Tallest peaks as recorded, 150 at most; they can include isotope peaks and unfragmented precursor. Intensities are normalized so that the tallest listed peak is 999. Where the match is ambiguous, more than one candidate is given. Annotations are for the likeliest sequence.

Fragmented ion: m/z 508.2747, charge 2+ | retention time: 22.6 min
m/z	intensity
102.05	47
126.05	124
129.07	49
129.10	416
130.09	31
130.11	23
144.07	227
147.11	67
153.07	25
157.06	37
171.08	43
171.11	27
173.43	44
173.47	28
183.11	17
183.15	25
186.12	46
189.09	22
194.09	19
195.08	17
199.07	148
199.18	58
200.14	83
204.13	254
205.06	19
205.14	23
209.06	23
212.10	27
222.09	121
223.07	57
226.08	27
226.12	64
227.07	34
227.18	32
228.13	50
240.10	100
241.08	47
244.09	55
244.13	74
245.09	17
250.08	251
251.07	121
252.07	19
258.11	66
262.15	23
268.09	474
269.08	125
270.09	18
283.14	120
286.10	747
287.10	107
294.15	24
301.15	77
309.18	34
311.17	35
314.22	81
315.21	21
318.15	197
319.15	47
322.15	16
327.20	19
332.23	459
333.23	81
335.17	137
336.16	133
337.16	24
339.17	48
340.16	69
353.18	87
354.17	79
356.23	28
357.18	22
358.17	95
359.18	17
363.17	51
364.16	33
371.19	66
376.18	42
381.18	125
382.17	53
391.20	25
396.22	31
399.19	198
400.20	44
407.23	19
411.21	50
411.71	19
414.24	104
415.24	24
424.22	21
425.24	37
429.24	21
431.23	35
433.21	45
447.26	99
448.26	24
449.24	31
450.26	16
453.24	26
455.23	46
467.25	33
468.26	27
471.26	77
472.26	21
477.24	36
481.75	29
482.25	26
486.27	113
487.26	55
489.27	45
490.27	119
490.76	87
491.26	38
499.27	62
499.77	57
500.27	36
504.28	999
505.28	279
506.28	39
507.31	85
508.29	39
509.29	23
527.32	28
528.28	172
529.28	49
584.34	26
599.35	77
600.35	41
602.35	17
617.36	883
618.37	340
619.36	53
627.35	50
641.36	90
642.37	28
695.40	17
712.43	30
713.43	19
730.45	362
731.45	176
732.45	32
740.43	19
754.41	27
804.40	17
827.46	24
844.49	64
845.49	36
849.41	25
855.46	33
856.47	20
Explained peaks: 147.11 y1+ | 204.13 y2+ | 332.23 y3+ | 447.26 y4+ | 504.28 y5+ | 617.36 y6+ | 309.18 y6++ | 730.45 y7+ | 844.49 y8+ | 286.10 b2+ | 399.19 b3+ | 129.10 y1-H2O+ | 130.09 y1-NH3+ | 186.12 y2-H2O+ | 314.22 y3-H2O+ | 429.24 y4-H2O+ | 486.27 y5-H2O+ | 244.13 y5-NH3++ | 599.35 y6-H2O+ | 712.43 y7-H2O+ | 827.46 y8-NH3+ | 414.24 y8-NH3++ | 268.09 b2-H2O+ | 381.18 b3-H2O+ | 144.07 a1+ | 258.11 a2+ | 371.19 a3+ | 499.27 parent-H2O++ | 171.11 int(LG) | 199.18 int(LL-CO) | 200.14 int(NL-CO) | 227.18 int(LL) | 228.13 int(NL) | 301.15 int(GDK) | 358.17 int(GDKG) | 102.05 immonium E | 130.11 y1-H2O+ isotope | 205.14 y2+ isotope | 287.10 b2+ isotope | 333.23 y3+ isotope | 359.18 int(GDKG) isotope | 448.26 y4+ isotope | 499.77 parent-H2O++ isotope | 500.27 parent-H2O++ 2nd isotope | 505.28 y5+ isotope | 506.28 y5+ 2nd isotope | 600.35 y6-H2O+ isotope | 618.37 y6+ isotope | 619.36 y6+ 2nd isotope | 731.45 y7+ isotope | 732.45 y7+ 2nd isotope | 845.49 y8+ isotope
Match: (ac)-ENLLGDKGK
Reliability: fairly high
Calculated mass: 1014.5346 Da
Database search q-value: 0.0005
Species: Fusobacterium nucleatum
Measured neutral mass: 1014.535 Da
Order not fixed by the main ion series: none

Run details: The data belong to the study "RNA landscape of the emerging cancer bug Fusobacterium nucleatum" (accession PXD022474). The sample derives from Fusobacterium nucleatum subsp. nucleatum ATCC 23726. Sample conditions: strain: ATCC 23726. Digest: trypsin. Acquired on Orbitrap Fusion with HCD.